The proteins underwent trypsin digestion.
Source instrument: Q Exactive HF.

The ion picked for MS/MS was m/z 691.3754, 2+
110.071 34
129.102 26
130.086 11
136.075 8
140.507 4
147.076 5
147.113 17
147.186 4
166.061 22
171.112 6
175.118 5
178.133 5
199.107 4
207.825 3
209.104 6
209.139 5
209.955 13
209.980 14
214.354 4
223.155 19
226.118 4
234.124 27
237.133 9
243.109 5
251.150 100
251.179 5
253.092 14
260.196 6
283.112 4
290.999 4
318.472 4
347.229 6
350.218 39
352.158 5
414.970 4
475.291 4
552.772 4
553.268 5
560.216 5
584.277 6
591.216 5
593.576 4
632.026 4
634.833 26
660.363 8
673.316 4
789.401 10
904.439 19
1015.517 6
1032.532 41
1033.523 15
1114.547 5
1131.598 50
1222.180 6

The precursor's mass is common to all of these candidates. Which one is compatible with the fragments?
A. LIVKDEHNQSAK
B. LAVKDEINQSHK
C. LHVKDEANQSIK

LHVKDEANQSIK, choice C.

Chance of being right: 99%
What each peak is:
147.113: y1
260.196: y2
347.229: y3
475.291: y4
660.363: y6
789.401: y7
904.439: y8
1032.532: y9
1131.598: y10
634.833: y11 2+
251.150: b2
350.218: b3
129.102: y1-H2O
130.086: y1-NH3
552.772: b10-H2O 2+
553.268: b10-NH3 2+
223.155: a2
209.139: int. HV-CO
237.133: int. HV
243.109: int. NQ
110.071: immonium H